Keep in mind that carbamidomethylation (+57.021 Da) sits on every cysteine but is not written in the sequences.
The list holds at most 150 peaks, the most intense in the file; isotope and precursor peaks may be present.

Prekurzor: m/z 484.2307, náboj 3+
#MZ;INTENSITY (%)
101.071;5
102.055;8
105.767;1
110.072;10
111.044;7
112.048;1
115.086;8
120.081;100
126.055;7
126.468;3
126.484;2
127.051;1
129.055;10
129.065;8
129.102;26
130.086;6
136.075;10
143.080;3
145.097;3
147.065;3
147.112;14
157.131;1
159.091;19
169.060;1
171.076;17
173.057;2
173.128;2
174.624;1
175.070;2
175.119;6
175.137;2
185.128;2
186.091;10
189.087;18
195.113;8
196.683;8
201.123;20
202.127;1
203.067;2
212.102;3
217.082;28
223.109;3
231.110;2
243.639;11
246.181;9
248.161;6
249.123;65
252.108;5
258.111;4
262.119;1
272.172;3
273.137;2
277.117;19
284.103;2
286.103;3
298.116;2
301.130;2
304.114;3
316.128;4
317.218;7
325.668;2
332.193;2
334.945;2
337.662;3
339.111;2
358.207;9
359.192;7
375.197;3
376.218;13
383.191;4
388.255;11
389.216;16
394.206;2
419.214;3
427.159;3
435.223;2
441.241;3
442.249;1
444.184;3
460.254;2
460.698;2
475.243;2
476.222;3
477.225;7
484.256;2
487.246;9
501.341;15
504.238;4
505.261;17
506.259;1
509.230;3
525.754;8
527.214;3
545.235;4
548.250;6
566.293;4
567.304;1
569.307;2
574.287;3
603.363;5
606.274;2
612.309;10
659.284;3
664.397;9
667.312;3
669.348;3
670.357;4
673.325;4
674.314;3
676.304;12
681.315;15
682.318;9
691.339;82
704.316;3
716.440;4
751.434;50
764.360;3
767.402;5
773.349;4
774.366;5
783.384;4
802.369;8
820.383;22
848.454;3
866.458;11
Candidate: AAPPPPPM[Oxidation]QEM[Oxidation]PR
Probability: 0.90
Modified residues: oxidation on M8 and oxidation on M11
Theoretical neutral mass: 1449.6745 Da
Matched intensity: 9%
Cleavages seen: 9 of 12
Peak assignments: 681.315: y12-H2O^2; 676.304: y5; 612.309: y5-CH4SO; 115.086: a2; 102.055: imm. E; 175.119: y1; 548.250: y4; 101.071: imm. Q; 272.172: y2; 659.284: y5-NH3; 419.214: y3; 509.230: y8^2; 143.080: b2; 574.287: y10-CH4SO^2; 460.698: y7^2; 606.274: y10^2

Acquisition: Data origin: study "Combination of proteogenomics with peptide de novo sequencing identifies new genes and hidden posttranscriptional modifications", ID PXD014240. Derived from Sordaria macrospora. Conditions of this sample: strain: R19027 (wild type); genotype: wild type; genome: PRJNA391581; material: mycelium; time: 7 days; medium: BMM liquid medium; method: trypsin digestion, pH 8. The digestion used trypsin.